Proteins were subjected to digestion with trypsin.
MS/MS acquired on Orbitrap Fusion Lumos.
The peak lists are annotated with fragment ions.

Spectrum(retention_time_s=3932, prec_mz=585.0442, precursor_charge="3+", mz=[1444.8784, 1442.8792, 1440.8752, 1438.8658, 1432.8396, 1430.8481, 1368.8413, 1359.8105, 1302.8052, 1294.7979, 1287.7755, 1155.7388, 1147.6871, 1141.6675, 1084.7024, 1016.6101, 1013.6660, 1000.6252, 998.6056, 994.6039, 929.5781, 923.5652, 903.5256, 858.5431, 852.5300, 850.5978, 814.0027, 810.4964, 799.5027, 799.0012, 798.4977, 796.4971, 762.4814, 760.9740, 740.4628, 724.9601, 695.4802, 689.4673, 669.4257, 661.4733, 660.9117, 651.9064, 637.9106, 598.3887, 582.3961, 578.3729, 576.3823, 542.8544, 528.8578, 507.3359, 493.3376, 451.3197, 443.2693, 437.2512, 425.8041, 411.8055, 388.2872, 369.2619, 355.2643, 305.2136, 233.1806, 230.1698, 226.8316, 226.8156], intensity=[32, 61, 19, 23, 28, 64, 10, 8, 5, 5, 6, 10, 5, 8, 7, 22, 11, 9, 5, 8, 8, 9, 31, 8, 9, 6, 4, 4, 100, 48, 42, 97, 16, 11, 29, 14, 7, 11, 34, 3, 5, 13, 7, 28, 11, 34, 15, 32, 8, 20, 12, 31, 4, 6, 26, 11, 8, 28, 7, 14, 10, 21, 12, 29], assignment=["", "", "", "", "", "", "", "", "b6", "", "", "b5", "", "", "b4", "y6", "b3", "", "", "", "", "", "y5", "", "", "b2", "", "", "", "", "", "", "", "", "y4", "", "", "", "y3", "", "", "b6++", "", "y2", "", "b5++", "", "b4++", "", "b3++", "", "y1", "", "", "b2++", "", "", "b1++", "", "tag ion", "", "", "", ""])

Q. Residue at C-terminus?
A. Lysine, written K.

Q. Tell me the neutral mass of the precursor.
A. Computed: 1752.111 Da. Method: (m/z − 1.00728) × 3.

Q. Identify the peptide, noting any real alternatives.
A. (tmtpro)-K(tmtpro)IYAAFK(tmtpro)
Confidence: very high

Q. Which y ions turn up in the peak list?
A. y1, y2, y3, y4, y5 and y6.